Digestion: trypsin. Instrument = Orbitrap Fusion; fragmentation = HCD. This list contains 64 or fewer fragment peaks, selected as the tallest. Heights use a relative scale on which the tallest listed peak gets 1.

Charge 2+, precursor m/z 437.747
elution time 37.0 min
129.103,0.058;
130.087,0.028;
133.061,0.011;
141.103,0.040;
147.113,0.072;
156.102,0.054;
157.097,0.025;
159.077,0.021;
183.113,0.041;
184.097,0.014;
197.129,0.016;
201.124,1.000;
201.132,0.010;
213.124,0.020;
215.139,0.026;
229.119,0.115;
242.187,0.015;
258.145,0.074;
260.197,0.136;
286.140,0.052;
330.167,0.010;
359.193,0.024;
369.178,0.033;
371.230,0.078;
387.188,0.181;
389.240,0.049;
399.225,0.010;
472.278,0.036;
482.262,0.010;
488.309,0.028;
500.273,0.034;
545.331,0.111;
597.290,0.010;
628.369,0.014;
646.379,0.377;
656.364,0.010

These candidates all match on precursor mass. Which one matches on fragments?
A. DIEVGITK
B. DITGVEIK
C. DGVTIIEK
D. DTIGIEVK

(B)

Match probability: 99%
Fragment annotation:
mz,ion
129.103,y1-H2O
130.087,y1-NH3
147.113,y1
157.097,int GV
159.077,int TG
197.129,int IT-H2O
201.124,a2
215.139,int IT
229.119,b2
242.187,y2-H2O
258.145,int TGV
260.197,y2
286.140,int GVE
330.167,b3
359.193,a4
369.178,b4-H2O
371.230,y3-H2O
387.188,b4
389.240,y3
399.225,int GVEI
488.309,y4
545.331,y5
597.290,b6-H2O
628.369,y6-H2O
646.379,y6